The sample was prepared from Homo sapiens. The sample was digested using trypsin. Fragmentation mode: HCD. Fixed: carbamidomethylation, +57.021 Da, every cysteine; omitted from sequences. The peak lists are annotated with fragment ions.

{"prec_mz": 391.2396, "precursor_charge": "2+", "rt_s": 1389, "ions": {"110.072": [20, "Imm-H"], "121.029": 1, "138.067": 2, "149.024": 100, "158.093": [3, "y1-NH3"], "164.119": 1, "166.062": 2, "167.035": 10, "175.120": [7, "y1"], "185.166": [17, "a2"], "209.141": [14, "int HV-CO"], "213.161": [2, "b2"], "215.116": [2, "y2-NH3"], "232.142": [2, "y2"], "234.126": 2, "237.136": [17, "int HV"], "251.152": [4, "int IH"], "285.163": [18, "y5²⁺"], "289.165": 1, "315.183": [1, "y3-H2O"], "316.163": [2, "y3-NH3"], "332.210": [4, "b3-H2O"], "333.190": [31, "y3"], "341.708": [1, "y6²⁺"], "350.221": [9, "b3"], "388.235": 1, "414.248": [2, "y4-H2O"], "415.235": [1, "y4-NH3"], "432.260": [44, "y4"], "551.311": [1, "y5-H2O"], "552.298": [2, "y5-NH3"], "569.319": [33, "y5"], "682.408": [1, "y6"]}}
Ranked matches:
1. VIHVTGR	0.99
PTMs: none; Molecular formula: C34H60N12O9; Calculated monoisotopic mass: 780.4606 Da; Intensity explained: 67%; Protein's organism: Homo sapiens; Measured neutral mass: 780.465 Da